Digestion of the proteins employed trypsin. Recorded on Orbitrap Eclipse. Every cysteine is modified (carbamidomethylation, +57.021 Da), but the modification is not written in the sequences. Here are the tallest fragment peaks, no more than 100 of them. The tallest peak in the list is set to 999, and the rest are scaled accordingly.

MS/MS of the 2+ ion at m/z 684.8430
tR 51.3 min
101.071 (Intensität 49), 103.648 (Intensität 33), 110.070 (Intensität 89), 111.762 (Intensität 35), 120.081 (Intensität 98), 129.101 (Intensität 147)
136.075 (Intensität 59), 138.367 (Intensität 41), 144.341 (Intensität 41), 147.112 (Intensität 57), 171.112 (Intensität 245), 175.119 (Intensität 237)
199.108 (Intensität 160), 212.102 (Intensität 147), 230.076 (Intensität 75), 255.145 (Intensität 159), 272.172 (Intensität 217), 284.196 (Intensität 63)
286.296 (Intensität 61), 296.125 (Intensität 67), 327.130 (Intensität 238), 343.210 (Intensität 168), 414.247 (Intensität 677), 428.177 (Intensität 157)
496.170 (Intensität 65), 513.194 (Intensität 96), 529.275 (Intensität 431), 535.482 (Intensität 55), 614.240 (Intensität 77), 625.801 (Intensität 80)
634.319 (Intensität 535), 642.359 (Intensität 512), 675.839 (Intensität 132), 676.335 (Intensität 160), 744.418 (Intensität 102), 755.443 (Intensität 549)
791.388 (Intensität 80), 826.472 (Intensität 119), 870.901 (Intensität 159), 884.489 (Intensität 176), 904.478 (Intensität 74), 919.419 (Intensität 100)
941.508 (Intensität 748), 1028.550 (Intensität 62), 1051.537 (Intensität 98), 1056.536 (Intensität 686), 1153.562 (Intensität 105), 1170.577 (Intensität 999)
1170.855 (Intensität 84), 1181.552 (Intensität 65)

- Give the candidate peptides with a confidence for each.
  TPNDGELLDAAPR
Conf.: 99%

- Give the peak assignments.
  1170.577: y11
941.508: y9
1056.536: y10
414.247: y4
755.443: y7
634.319: y12^2
642.359: y6
529.275: y5
171.112: a2
327.130: int(PND)
175.119: y1
272.172: y2
884.489: y8
343.210: y3
676.335: precursor-17^2
199.108: b2
255.145: y2-17
428.177: b4
212.102: int(PN)
675.839: precursor-18^2
1153.562: y11-17
513.194: int(PNDGE)
625.801: y12-17^2
614.240: b6
230.076: int(ND)
296.125: b3-17